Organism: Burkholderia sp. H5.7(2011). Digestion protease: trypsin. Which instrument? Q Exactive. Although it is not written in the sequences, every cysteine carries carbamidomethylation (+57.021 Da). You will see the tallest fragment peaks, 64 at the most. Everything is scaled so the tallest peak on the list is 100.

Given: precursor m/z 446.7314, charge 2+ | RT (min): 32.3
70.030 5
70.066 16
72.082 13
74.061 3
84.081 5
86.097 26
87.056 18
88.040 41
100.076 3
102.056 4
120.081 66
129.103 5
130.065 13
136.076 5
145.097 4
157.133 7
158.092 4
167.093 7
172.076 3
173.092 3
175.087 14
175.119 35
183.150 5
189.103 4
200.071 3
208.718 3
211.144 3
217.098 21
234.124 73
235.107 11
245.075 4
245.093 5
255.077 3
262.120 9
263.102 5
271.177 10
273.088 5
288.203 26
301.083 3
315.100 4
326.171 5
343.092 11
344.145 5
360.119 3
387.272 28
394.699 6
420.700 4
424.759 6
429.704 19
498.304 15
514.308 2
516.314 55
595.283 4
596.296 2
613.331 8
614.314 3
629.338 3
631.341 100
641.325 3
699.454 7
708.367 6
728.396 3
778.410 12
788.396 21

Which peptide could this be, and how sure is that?
NFDEVLR - very high, 99%

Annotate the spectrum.
72.082 [immonium V], 86.097 [immonium L/I], 87.056 [a1], 88.040 [immonium D], 102.056 [immonium E], 120.081 [immonium F], 158.092 [y1-NH3], 175.119 [y1], 234.124 [a2], 235.107 [int FD-CO], 245.075 [int DE], 245.093 [b2-NH3], 262.120 [b2], 263.102 [int FD], 271.177 [y2-NH3], 288.203 [y2], 344.145 [int DEV], 360.119 [b3-NH3], 387.272 [y3], 498.304 [y4-H2O], 516.314 [y4], 613.331 [y5-H2O], 614.314 [y5-NH3], 631.341 [y5], 778.410 [y6]

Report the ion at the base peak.
m/z 631.341 is labelled y5, which refers to the last 5 residues (DEVLR), charge 1+.

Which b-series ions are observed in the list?
b2.